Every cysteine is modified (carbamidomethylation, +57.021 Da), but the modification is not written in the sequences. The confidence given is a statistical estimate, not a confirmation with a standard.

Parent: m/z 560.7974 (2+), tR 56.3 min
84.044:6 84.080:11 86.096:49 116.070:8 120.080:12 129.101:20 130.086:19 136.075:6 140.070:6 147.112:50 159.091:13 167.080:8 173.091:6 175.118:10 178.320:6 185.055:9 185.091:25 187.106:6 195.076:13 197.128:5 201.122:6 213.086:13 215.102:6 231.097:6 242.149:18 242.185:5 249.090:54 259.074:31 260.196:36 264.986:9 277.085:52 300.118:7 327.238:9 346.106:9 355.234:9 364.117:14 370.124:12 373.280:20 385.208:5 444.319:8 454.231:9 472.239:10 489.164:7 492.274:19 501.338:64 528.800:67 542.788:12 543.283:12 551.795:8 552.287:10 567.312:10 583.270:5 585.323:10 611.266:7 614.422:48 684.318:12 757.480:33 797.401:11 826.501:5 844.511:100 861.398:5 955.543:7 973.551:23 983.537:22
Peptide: M(ox)ESE(me)LGALIK, 90%
Modified residues: oxidation on M1 and methylation on E4; Elemental formula: C48H85N11O17S; Theoretical neutral mass: 1119.5846 Da; Mass error: -3.8 ppm; Matched intensity: 74%; Cleavages seen: 9 of 9; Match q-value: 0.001; Protein's organism: Methanococcus maripaludis; Observed mass: 1119.580 Da; Residues whose order the peaks leave open: none
Matched peaks: 84.044 (E-H2O immonium), 84.080 (K-NH3 immonium), 86.096 (L/I immonium), 129.101 (y1-H2O), 130.086 (y1-NH3), 147.112 (y1), 213.086 (b2-CH4SO), 231.097 (internal SE(me)), 242.149 (internal LGA), 242.185 (y2-H2O), 249.090 (a2), 259.074 (b2-H2O), 260.196 (y2), 277.085 (b2), 300.118 (b3-CH4SO), 346.106 (b3-H2O), 355.234 (internal LGAL), 364.117 (b3), 373.280 (y3), 385.208 (internal E(me)LGA), 444.319 (y4), 489.164 (b4-H2O), 501.338 (y5), 528.800 (p-CH4SO++), 551.795 (p-H2O++), 552.287 (p-NH3++), 614.422 (y6), 684.318 (b7-CH4SO), 757.480 (y7), 797.401 (b8-CH4SO), 826.501 (y8-H2O), 844.511 (y8), 861.398 (b8), 955.543 (y9-H2O), 973.551 (y9)

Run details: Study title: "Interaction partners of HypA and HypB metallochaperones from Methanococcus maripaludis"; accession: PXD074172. Material from Methanococcus maripaludis was analysed. Strep-tagged bait proteins purified on Strep-Tactin resin; bait-containing fractions combined and processed (some as gel bands); LC-MS/MS on Orbitrap Fusion Lumos. Sample details: material: Strep-Tactin affinity-purified protein complexes. Digestion enzyme: trypsin. MS/MS acquired on Orbitrap Fusion Lumos.